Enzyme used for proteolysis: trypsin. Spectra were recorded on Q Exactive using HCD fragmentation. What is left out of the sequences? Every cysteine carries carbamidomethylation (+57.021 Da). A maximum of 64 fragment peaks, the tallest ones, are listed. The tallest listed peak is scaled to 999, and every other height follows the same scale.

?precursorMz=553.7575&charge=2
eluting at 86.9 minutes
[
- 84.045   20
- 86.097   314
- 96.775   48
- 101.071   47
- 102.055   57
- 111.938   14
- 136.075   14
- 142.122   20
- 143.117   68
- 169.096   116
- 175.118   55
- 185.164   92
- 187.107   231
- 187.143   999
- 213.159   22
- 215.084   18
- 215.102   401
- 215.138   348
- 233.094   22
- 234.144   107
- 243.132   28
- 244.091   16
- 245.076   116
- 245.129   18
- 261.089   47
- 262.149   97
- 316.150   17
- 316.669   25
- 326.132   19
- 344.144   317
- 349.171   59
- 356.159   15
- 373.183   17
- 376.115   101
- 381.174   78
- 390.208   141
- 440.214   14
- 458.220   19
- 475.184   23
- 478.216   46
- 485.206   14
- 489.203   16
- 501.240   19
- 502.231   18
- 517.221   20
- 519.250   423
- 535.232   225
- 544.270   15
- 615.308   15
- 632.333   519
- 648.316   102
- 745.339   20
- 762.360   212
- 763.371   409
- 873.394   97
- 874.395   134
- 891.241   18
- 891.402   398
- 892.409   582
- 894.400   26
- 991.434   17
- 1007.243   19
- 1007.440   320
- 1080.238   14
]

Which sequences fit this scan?
VDEMLEQSR
ID confidence: confident, 99%

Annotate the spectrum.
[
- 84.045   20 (immonium E-H2O)
- 86.097   314 (immonium L/I)
- 96.775   48 (unknown)
- 101.071   47 (immonium Q)
- 102.055   57 (immonium E)
- 111.938   14 (unknown)
- 136.075   14 (unknown)
- 142.122   20 (unknown)
- 143.117   68 (unknown)
- 169.096   116 (unknown)
- 175.118   55 (y1)
- 185.164   92 (unknown)
- 187.107   231 (a2)
- 187.143   999 (unknown)
- 213.159   22 (unknown)
- 215.084   18 (unknown)
- 215.102   401 (b2)
- 215.138   348 (int LE-CO)
- 233.094   22 (int EM-CO)
- 234.144   107 (unknown)
- 243.132   28 (int LE)
- 244.091   16 (unknown)
- 245.076   116 (int DE)
- 245.129   18 (int ML)
- 261.089   47 (int EM)
- 262.149   97 (y2)
- 316.150   17 (a3)
- 316.669   25 (y5(2+))
- 326.132   19 (b3-H2O)
- 344.144   317 (b3)
- 349.171   59 (unknown)
- 356.159   15 (unknown)
- 373.183   17 (y3-NH3)
- 376.115   101 (int DEM)
- 381.174   78 (unknown)
- 390.208   141 (y3)
- 440.214   14 (unknown)
- 458.220   19 (int LEQS)
- 475.184   23 (b4)
- 478.216   46 (unknown)
- 485.206   14 (unknown)
- 489.203   16 (int DEML)
- 501.240   19 (y4-H2O)
- 502.231   18 (int MLEQ)
- 517.221   20 (unknown)
- 519.250   423 (y4)
- 535.232   225 (unknown)
- 544.270   15 (unknown)
- 615.308   15 (y5-NH3)
- 632.333   519 (y5)
- 648.316   102 (unknown)
- 745.339   20 (unknown)
- 762.360   212 (unknown)
- 763.371   409 (y6)
- 873.394   97 (unknown)
- 874.395   134 (y7-H2O)
- 891.241   18 (unknown)
- 891.402   398 (unknown)
- 892.409   582 (y7)
- 894.400   26 (unknown)
- 991.434   17 (unknown)
- 1007.243   19 (unknown)
- 1007.440   320 (y8)
- 1080.238   14 (unknown)
]

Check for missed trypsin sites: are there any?
No missed sites.

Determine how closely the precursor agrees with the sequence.
Using the theoretical m/z of 553.7610, one obtains an error of -6.3 ppm.

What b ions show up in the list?
b2, b3 and b4.

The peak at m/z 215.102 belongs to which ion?
What appears at m/z 215.102 is b2, namely the first 2 residues (VD), charge 1+.